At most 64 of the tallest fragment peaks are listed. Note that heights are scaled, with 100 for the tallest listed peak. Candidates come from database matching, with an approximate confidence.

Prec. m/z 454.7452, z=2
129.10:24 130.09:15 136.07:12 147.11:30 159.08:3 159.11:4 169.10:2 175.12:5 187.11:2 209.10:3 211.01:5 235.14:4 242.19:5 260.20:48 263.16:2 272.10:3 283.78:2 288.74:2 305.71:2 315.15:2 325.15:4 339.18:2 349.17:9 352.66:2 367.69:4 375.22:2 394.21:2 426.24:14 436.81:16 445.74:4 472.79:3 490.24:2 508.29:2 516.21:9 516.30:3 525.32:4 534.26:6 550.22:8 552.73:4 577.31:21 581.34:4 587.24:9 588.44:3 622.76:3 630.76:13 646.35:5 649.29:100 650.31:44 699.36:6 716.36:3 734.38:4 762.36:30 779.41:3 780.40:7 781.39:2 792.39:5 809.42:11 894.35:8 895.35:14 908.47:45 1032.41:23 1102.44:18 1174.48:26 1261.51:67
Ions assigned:
y(1)-H2O: 129.10
y(1)-NH3: 130.09
imm Y: 136.07
y(1): 147.11
a(2): 235.14
y(2)-H2O: 242.19
y(2): 260.20
b(5)^2: 325.15
y(3): 375.22
precursor-H2O^2: 445.74
y(4): 490.24
b(4): 534.26
YRDD internal: 550.22
y(5): 646.35
b(5): 649.29
y(6)-NH3: 792.39
y(6): 809.42
Candidates, best first:
* VYRDDLK (99%)
Mods: none
Theoretical neutral mass: 907.4763 Da
Mass error: -0.5 ppm
Cleavages seen: 6 of 6
From protein: Protein S100-A8 (S100A8, P05109)
Position in protein: 29-35
Peptide ends: one end was not made by the enzyme
Order not fixed by the main ion series: none

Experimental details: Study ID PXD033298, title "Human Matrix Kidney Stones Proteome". The specimen is from Homo sapiens. Recorded for this sample: material: kidney matrix stone; clinical group: nephrolithiasis; extract: guanidine HCl/EDTA protein extract, tryptic digest. Enzyme used for proteolysis: trypsin. Tandem mass spectra were obtained on Orbitrap Fusion.